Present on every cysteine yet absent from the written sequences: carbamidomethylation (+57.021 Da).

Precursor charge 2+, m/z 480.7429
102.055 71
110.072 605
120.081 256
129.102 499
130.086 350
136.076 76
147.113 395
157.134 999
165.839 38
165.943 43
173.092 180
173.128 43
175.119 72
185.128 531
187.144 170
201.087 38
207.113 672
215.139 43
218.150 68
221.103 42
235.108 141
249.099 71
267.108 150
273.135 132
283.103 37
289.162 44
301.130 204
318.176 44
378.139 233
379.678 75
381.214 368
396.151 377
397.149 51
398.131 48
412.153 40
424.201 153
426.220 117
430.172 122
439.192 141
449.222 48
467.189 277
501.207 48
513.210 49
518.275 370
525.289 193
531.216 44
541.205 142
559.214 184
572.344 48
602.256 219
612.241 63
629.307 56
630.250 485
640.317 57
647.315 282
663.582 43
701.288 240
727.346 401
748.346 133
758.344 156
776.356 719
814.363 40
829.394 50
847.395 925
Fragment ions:
  147.11 y1
  218.15 y2
  381.21 y3
  518.28 y4
  647.32 y5
  776.36 y6
  847.40 y7
  424.20 y7++
  185.13 b2
  129.10 y1-H2O
  130.09 y1-NH3
  629.31 y5-H2O
  758.34 y6-H2O
  379.68 y6-H2O++
  157.13 a2
  173.09 AE-CO internal
  201.09 AE internal
  207.11 YA-CO internal
  235.11 YA internal
  249.10 EH-H2O internal
  267.11 EH internal
  273.14 HY-CO internal
  301.13 HY internal
  378.14 EEH-H2O internal
  396.15 EEH internal
  430.17 EHY internal
  467.19 AEEH internal
  501.21 EHYA internal
  559.21 EEHY internal
  102.06 immonium E
  110.07 immonium H
  136.08 immonium Y
Putative peptide: LAEEHYAK - confident
PTMs: none
Calculated mass: 959.4712 Da
Bond coverage: 7 of 7
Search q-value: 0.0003
Precursor neutral mass: 959.471 Da
Order taken from the database: none

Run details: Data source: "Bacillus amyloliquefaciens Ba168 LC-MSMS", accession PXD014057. Sample from Bacillus amyloliquefaciens. Sample conditions: strain: Ba168 (CGMCC 6462); material: culture supernatant proteins; medium: inorganic nitrogen medium (glucose, ammonium sulfate); time: 72 h; extract: ammonium sulfate precipitate, tryptic digest. Enzymatic digestion was performed using trypsin. Mass spectrometer: Q Exactive.